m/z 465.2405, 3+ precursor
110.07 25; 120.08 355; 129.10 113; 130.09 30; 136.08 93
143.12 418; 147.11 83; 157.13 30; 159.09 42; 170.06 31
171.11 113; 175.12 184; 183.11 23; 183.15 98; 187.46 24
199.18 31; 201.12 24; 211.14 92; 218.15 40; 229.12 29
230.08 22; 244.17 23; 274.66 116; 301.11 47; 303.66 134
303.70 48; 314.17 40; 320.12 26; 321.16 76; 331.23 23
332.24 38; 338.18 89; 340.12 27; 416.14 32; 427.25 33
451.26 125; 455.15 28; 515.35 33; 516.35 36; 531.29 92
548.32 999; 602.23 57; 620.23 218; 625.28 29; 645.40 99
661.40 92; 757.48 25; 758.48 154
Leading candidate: FGDGGADILPLYR, 0.99
Mods: none
Elemental formula: C64H96N16O19
Mass error: -2.9 ppm
Intensity explained: 61%
Observed mass: 1392.700 Da
Stretches of unproven order: F1-D3, G4-D7
Assigned peaks: 120.08 (imm. F) | 136.08 (imm. Y) | 175.12 (y1) | 183.15 (internal LP-CO) | 201.12 (internal DI-CO) | 211.14 (internal LP) | 229.12 (internal DI) | 230.08 (internal GDG) | 274.66 (y4^2) | 301.11 (internal DGGA) | 320.12 (b3) | 321.16 (y2-NH3) | 338.18 (y2) | 451.26 (y3) | 531.29 (y4-NH3) | 548.32 (y4) | 602.23 (b7-H2O) | 620.23 (b7) | 661.40 (y5)

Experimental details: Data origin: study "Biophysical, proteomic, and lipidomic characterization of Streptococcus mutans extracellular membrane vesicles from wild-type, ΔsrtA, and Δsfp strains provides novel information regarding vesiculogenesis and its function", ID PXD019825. Material from Streptococcus mutans serotype C was analysed. Conditions of this sample: material: cytoplasmic membrane; medium: Terleckyj defined medium; genotype: wild type. The peptides result from digestion with trypsin. The peptides were measured on Q Exactive HF.